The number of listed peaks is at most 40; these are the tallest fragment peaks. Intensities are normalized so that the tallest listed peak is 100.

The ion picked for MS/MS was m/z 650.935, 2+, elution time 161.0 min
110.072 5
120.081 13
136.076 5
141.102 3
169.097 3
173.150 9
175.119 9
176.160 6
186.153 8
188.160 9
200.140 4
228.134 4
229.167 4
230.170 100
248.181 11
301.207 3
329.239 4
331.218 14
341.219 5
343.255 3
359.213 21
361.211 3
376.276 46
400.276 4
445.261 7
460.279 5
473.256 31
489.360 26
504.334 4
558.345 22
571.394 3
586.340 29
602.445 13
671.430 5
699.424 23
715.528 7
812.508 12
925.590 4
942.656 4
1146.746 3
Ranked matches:
* (+229.16)-ENILILK(+229.16)	99%
PTMs: a TMT 6/10/11-plex tag on the N-terminus and a TMT 6/10/11-plex tag on K7
Formula: C55[13C]8H111N11[15N]2O15
Calculated mass: 1299.8532 Da
Assignments: intact tag 230.170, y1 376.276, b2 473.256, b3 586.340, y2 489.360, b4 699.424, a3 558.345, b1 359.213, a1 331.218, y3 602.445, b5 812.508, a2 445.261, y4 715.528, int NIL 341.219, a4 671.430, b6 925.590, int NI-CO 200.140, int NI 228.134, y6 942.656

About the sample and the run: Derived from Emiliania huxleyi. Proteins were subjected to digestion with trypsin. Spectra were acquired by HCD fragmentation; the instrument was Q Exactive HF.